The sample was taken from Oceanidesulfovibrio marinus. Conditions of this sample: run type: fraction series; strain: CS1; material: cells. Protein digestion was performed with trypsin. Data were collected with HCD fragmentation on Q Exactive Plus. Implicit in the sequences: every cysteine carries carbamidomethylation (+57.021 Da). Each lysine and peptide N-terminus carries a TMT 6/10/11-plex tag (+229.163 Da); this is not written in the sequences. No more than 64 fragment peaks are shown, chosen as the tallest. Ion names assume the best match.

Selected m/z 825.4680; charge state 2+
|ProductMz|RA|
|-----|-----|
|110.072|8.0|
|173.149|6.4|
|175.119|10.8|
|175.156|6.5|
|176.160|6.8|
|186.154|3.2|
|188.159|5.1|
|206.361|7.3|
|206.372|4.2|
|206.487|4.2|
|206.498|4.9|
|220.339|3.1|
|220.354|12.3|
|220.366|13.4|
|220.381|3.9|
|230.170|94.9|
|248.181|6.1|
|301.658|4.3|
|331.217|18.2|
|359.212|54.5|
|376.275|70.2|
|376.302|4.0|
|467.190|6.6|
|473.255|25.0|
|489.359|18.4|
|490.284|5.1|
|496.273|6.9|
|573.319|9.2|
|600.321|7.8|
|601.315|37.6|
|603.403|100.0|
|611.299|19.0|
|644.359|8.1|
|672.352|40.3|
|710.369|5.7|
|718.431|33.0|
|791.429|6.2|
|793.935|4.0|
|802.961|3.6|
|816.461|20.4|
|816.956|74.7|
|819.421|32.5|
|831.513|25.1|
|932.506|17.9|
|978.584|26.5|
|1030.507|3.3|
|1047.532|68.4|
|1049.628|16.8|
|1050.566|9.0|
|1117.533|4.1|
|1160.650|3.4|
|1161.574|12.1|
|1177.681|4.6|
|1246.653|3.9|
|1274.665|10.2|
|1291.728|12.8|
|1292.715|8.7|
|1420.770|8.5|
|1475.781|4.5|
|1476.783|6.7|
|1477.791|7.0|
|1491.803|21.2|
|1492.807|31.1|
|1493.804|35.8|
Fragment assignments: y1 +K at 376.275, y2 +L at 489.359, y3 +N at 603.403, y4 +D at 718.431, y5 +I at 831.513, y6 +F at 978.584, y7 +A at 1049.628, y8 +Q at 1177.681, y9 +N at 1291.728, b1 +E at 359.212, b2 +N at 473.255, b3 +Q at 601.315, b4 +A at 672.352, b5 +F at 819.421, b6 +I at 932.506, b7 +D at 1047.532, b8 +N at 1161.574, b9 +L at 1274.665, y8-NH3 at 1160.650, b7-NH3 at 1030.507, a1 at 331.217, a3 at 573.319, a4 at 644.359, a5 at 791.429, p-H2O^2+ at 816.461, p-NH3^2+ at 816.956, tag ion at 230.170
Putative peptide: ENQAFIDNLK
Confidence: 99%
Formula: C68[13C]8H122N16[15N]2O22; Calculated mass: 1648.9190 Da; Mass error: +1.5 ppm; Share of listed intensity explained: 73%; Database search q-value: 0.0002